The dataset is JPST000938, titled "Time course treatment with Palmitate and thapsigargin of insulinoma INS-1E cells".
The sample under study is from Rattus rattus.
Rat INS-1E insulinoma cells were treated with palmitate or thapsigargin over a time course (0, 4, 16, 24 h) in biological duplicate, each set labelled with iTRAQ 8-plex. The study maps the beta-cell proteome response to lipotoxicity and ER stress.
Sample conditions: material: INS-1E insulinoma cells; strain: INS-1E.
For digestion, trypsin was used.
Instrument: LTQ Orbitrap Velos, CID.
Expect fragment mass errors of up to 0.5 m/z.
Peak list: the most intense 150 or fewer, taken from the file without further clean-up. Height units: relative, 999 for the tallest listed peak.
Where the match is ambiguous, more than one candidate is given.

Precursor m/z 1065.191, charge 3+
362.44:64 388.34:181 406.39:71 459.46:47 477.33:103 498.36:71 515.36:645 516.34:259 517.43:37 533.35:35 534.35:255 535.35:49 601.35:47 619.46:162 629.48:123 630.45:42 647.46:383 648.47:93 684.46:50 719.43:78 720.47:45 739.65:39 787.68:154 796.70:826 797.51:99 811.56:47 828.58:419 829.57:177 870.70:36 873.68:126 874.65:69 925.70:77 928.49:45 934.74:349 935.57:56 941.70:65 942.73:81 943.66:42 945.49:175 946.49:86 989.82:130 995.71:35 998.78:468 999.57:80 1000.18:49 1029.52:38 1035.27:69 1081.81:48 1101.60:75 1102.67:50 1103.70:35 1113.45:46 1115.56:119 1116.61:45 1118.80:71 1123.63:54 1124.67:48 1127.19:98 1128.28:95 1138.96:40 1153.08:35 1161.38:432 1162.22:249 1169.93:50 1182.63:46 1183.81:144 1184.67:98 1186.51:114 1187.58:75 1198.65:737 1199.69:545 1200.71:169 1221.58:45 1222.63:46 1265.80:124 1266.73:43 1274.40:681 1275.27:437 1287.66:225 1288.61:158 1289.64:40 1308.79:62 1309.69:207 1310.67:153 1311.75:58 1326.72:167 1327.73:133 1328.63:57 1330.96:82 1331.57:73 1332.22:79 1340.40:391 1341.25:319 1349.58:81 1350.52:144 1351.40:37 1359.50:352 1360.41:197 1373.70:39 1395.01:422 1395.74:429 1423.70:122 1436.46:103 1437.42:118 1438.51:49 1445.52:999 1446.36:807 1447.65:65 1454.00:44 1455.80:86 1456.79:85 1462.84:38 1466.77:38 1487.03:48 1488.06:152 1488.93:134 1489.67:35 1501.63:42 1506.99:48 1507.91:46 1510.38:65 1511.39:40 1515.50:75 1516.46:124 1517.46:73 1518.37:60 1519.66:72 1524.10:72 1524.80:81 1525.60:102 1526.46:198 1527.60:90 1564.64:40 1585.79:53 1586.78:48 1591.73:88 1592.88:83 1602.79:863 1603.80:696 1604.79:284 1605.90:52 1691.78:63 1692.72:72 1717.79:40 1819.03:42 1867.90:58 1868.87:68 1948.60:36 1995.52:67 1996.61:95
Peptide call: (itraq8)-TAGLPEGC(cam)RETDFEQPC(cam)LPTDNLLR
Probability correct: 99%
Modifications: an iTRAQ 8-plex tag on the N-terminus, carbamidomethylation on C8 and carbamidomethylation on C17 | Calculated mass: 3192.5487 Da | Matched intensity: 50% | Cleavages seen: 16 of 24 | Neutral mass: 3192.551 Da | Order not fixed by the main ion series: P5-E6, G7-E10, P19-D21, N22-L24
Peak assignments: b1 406.39, b2 477.33, y4-NH3 498.36, y4 515.36, b3 534.35, b3 M+1 535.35, a4 619.46, b4-H2O 629.48, b4 647.46, b4 M+1 648.47, b12(2+) 796.70, y7 828.58, y7 M+1 829.57, b14(2+) 934.74, y8 941.70, b15(2+) 998.78, y9 1101.60, y9 M+1 1102.67, b17(2+) 1127.19, y19(2+) 1161.38, b18(2+) 1183.81, y10 1198.65, y10 M+1 1199.69, y21(2+) 1274.40, y11-H2O 1308.79, y11-NH3 1309.69, y11-NH3 M+1 1310.67, y11 1326.72, y11 M+1 1327.73, b21(2+) 1340.40, y23(2+) 1359.50, y24(2+) 1395.01, y12 1455.80, y12 M+1 1456.79, b24(2+) 1510.38, y13-NH3 1585.79, y13-NH3 M+1 1586.78, b12 1591.73, b12 M+1 1592.88, y13 1602.79, y13 M+1 1603.80, y14 1717.79, y15 1819.03, b14 1867.90, b14 M+1 1868.87